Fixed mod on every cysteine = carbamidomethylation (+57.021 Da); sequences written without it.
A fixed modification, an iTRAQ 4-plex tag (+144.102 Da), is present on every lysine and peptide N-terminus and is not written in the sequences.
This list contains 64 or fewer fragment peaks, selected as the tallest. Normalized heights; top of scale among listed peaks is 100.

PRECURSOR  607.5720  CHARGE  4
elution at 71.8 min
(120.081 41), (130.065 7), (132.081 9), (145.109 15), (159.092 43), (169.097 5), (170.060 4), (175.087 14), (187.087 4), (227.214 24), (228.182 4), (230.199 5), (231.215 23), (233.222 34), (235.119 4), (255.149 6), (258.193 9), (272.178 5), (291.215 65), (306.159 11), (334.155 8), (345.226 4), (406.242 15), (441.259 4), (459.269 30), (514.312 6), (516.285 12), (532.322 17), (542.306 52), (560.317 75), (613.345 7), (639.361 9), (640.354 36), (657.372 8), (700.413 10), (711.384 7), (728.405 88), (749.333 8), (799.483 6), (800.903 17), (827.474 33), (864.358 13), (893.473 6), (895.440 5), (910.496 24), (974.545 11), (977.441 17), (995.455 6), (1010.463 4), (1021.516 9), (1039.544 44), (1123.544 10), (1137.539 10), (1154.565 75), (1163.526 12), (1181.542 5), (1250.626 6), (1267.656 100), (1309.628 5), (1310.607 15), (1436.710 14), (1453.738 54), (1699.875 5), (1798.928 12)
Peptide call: LSNTPAVFWLDENRPHDK, probability 99%
PTMs: only the fixed ones; Monoisotopic mass: 2426.2586 Da; Mass error: +0.1 ppm; Share of listed intensity explained: 78%; Bonds covered: 15 of 17; Measured neutral mass: 2426.259 Da; Order not fixed by the main ion series: N13-R14, P15-H16
Fragment ions:
120.081 → immonium F
145.109 → intact tag
159.092 → immonium W
169.097 → int. PA
230.199 → a1
235.119 → int. PH
258.193 → b1
291.215 → y1
306.159 → int. FW-CO
334.155 → int. FW
345.226 → b2
406.242 → y2
441.259 → b3-H2O
459.269 → b3
532.322 → a4
542.306 → b4-H2O
560.317 → b4
639.361 → b5-H2O
640.354 → y4
657.372 → b5
700.413 → a6
711.384 → b6-NH3
728.405 → b6
799.483 → a7
800.903 → y11^2
827.474 → b7
893.473 → y6-NH3
910.496 → y6
974.545 → b8
1039.544 → y7
1137.539 → y8-NH3
1154.565 → y8
1250.626 → y9-NH3
1267.656 → y9
1436.710 → y10-NH3
1453.738 → y10
1699.875 → y12

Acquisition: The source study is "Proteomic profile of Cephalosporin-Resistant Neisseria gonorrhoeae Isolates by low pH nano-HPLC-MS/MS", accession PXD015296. The sample material stems from Neisseria gonorrhoeae. The sample: material: cells; medium: GC agar; time: 20 h growth; extract: whole-cell lysate, tryptic peptides; itraq channels: reference strain ATCC 49226 (114) and three cephalosporin-resistant clinical isolates (115, 116, 117). Enzyme used for proteolysis: trypsin. For these measurements the instrument was Q Exactive.